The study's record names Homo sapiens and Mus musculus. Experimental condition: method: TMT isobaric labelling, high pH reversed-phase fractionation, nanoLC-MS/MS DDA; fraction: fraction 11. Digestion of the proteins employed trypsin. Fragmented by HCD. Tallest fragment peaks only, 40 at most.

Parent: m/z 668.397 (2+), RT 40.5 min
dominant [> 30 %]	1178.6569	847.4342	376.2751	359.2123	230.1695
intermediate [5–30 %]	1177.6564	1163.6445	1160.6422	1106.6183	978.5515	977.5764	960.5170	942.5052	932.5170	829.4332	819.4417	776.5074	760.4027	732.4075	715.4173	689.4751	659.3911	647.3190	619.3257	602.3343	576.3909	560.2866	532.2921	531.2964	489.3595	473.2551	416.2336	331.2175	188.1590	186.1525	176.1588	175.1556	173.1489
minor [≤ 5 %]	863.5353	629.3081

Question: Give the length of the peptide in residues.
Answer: Length: 9 residues.

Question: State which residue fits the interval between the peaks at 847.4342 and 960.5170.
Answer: Here the gap is 113.0828, a match for leucine or isoleucine (L/I) with its residue mass of 113.0841.

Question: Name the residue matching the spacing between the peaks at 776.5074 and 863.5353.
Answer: The distance between the peaks is 87.0279, which fits the residue mass of serine (S), 87.0320.

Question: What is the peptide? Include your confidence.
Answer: (tmt)-EGGSSLSIK(tmt)
Certainty: 99%

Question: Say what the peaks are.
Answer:
230.17 tag ion
376.28 y1
359.21 b1
847.43 b7
576.39 y3
647.32 b5
760.40 b6
977.58 y8
331.22 a1
489.36 y2
560.29 b4
659.39 precursor-H2O²⁺
960.52 b8
732.41 a6
619.33 a5
473.26 b3
416.23 b2
689.48 y4
776.51 y5
819.44 a7
532.29 a4
942.51 b8-H2O
932.52 a8
863.54 y6
629.31 b5-H2O

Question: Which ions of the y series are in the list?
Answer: y1, y2, y3, y4, y5, y6 and y8.

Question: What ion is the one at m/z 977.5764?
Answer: The ion observed at m/z 977.5764 is y8. It represents the last 8 residues (GGSSLSIK), charge 1+.

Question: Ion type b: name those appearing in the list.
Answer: b1, b2, b3, b4, b5, b6, b7 and b8.

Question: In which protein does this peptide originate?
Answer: Insulin receptor (Insr, P15208, Mus musculus), residues 1334 to 1342.